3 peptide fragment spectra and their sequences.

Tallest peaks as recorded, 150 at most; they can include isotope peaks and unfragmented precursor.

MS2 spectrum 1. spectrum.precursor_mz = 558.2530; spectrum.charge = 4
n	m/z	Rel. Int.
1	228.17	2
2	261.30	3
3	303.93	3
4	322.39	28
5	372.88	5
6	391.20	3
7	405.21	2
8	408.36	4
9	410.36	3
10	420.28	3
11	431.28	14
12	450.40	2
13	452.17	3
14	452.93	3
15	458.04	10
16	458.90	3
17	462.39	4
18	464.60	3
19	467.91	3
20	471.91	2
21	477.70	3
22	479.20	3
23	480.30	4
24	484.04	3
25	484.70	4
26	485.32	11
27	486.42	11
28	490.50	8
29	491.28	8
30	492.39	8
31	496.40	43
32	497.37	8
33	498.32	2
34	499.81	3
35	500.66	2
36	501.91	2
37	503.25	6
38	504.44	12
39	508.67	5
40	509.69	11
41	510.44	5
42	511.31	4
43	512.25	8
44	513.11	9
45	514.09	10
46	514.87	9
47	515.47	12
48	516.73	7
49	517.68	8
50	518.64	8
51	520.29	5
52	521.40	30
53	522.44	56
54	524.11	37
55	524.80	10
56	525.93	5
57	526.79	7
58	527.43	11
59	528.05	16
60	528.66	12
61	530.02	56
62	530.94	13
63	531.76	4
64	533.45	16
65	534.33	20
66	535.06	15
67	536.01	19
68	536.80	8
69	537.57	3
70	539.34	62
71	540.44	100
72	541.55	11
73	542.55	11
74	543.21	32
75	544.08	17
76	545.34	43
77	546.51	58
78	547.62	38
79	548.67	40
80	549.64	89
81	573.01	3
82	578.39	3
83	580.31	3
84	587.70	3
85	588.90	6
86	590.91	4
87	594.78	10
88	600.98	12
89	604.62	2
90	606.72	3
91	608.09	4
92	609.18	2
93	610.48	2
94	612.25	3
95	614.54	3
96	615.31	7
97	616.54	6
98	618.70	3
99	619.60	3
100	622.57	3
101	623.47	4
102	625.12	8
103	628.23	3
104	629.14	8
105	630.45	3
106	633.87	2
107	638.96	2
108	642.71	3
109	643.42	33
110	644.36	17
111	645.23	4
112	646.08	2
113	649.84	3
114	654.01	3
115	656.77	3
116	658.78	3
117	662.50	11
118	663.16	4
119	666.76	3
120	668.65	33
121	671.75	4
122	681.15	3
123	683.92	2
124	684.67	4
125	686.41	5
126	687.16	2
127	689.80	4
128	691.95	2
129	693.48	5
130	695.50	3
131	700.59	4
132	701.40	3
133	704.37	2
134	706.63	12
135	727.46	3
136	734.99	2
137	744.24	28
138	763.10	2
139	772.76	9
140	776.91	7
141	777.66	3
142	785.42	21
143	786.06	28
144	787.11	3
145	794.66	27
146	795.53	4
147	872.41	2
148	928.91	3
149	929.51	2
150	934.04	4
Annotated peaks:
261.30,y_2+
431.28,y_4+
546.51,y_5+
643.42,y_6+
322.39,y_6++
625.12,y_11++
668.65,y_16+++
706.63,y_17+++
228.17,b_2+
496.40,b_11+++
794.66,b_12++
530.02,b_12+++
534.33,b_4-NH3+
785.42,b_12-H2O++
744.24,b_11++ or y_7+
644.36,y_6+ isotope
Leading candidate: INHWMYHHHDDTPDGINK (0.98)
Monoisotopic mass: 2228.9810 Da | Precursor mass error: +0.8 ppm | Backbone bonds with an ion: 8 of 17

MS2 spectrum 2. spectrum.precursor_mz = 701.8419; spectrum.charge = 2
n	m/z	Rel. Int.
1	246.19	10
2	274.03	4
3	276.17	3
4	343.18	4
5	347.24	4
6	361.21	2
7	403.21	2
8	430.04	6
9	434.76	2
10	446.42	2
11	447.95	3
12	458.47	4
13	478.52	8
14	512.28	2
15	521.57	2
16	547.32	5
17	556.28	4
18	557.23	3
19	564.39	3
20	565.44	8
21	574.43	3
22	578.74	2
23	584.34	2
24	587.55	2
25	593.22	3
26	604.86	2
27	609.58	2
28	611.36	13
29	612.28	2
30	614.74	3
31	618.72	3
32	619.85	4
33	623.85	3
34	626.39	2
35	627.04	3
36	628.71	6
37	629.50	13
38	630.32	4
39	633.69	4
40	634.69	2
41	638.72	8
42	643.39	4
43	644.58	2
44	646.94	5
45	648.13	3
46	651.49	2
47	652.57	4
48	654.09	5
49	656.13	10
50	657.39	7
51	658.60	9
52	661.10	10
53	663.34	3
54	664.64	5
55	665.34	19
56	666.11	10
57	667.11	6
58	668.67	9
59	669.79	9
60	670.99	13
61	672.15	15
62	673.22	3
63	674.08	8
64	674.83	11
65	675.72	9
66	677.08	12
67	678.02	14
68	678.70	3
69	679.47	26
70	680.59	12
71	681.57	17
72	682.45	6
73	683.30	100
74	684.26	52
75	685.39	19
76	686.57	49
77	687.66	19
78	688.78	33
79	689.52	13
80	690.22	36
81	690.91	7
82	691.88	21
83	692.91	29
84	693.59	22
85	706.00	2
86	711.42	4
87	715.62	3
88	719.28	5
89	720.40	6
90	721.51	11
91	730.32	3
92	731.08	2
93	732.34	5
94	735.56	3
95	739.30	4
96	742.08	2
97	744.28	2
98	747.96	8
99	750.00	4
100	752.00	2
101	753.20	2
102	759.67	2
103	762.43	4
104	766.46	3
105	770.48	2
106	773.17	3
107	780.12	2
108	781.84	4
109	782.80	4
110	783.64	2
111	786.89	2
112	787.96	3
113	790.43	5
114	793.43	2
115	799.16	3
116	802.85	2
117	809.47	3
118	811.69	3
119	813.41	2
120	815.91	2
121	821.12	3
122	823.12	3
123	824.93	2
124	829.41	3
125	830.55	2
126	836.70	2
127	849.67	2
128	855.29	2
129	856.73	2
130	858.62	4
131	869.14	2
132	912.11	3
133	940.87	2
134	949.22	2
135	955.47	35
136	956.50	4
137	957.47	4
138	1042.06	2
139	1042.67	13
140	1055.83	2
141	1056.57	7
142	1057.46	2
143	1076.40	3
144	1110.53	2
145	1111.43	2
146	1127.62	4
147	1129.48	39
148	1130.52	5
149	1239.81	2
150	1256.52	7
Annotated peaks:
276.17,y_2+
347.24,y_3+
574.43,y_5+
721.51,y_6+
955.47,y_8+
1042.67,y_9+
1129.48,y_10+
565.44,y_10++
274.03,b_2+
829.41,b_7+
1056.57,b_9+
1127.62,b_10+
1256.52,b_11+
343.18,b_3-H2O+
1110.53,b_10-NH3+
246.19,a_2+
692.91,parent-H2O++
956.50,y_8+ isotope
1057.46,b_9+ isotope
1130.52,y_10+ isotope
Leading candidate: C[Carbamidomethyl]ISSPHFQVAEK (0.99)
Monoisotopic mass: 1401.6711 Da | Precursor mass error: -1.3 ppm | Backbone bonds with an ion: 8 of 11

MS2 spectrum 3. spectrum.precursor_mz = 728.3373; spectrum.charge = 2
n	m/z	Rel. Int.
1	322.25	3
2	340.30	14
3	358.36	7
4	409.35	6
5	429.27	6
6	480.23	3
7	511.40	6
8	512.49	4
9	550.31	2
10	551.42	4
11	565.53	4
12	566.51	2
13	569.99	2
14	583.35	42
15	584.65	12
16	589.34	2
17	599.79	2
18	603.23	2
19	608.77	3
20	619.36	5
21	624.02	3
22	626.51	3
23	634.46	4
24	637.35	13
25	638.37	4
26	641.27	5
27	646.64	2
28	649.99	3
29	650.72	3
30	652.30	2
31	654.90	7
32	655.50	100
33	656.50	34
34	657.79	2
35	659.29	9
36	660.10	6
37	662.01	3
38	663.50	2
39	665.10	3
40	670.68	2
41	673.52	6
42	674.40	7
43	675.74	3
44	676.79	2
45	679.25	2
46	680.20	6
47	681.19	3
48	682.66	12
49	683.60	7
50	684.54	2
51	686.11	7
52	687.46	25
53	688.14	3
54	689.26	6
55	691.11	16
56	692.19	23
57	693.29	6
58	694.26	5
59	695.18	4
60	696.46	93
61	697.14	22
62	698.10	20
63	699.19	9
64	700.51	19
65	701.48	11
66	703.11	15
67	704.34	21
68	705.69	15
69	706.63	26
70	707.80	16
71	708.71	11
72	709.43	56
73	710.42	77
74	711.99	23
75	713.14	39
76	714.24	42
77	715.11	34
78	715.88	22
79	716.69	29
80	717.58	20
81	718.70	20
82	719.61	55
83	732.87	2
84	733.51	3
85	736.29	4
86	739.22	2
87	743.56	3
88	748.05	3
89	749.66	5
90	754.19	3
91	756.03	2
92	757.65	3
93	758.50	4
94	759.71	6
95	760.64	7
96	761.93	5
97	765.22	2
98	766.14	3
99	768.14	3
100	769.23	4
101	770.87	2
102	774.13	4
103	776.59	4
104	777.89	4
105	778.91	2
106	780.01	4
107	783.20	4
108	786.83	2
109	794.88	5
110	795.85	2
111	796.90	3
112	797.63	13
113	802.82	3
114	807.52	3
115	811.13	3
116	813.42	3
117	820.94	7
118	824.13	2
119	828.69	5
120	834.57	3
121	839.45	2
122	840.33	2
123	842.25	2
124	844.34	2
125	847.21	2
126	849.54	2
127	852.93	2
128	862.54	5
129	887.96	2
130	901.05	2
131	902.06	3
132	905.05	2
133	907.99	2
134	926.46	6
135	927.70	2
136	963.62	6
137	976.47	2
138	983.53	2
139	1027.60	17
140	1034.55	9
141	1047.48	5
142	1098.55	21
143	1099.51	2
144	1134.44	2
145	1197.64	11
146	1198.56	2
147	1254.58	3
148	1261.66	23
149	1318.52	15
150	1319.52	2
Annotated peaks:
322.25,y_2+
409.35,y_3+
480.23,y_4+
551.42,y_5+
797.63,y_7+
926.46,y_8+
1027.60,y_9+
1098.55,y_10+
1261.66,y_11+
1318.52,y_12+
429.27,b_4+
659.29,b_6+
758.50,b_7+
976.47,b_9+
1047.48,b_10+
1134.44,b_11+
340.30,b_3-H2O+
719.61,parent-H2O++
1099.51,y_10+ isotope
1319.52,y_12+ isotope
Leading candidate: HGYATEVM[Oxidation]AASFR (0.90)
Monoisotopic mass: 1454.6612 Da | Precursor mass error: -0.8 ppm | Backbone bonds with an ion: 11 of 12

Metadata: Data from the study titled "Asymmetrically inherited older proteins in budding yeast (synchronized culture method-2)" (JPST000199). The material is from Saccharomyces cerevisiae. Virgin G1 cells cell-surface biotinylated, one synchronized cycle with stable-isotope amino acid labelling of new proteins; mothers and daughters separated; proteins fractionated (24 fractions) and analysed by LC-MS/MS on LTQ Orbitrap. Conditions of this sample: run type: fraction series; material: daughter cells; time: one synchronized cell cycle from virgin G1 cells; fraction: 13. Proteins were digested with trypsin. Which instrument? LTQ Orbitrap. Expect fragment mass errors of up to 0.5 m/z.